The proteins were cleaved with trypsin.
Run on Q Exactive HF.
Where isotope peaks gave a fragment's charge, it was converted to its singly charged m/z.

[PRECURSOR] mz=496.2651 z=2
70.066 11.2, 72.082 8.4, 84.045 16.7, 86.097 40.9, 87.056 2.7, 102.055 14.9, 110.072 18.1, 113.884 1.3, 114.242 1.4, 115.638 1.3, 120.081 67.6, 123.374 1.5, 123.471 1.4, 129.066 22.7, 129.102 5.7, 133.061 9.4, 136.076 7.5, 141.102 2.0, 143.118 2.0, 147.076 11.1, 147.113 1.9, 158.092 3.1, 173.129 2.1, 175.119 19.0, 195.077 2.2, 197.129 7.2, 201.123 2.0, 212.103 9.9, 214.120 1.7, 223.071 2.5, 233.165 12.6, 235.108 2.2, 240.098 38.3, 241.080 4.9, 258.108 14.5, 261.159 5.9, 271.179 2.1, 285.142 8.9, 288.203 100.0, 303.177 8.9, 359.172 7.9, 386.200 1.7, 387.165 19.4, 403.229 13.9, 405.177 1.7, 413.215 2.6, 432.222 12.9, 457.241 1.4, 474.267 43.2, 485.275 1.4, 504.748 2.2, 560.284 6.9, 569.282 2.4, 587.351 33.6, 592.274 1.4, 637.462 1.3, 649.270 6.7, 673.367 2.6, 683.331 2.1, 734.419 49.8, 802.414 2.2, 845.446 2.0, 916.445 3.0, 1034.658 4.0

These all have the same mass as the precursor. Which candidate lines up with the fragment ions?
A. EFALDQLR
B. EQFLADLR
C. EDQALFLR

Pick B, EQFLADLR.

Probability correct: 0.99
Peak assignments: {"E-H2O immonium": 84.045, "L/I immonium": 86.097, "a1": 102.055, "F immonium": 120.081, "y1-NH3": 158.092, "y1": 175.119, "int FL-CO": 233.165, "b2-H2O": 240.098, "b2-NH3": 241.080, "b2": 258.108, "int FL": 261.159, "y2-NH3": 271.179, "y2": 288.203, "y3-NH3": 386.200, "b3-H2O": 387.165, "y3": 403.229, "b3": 405.177, "y4-NH3": 457.241, "y4": 474.267, "y5": 587.351, "y6": 734.419, "y7-NH3": 845.446}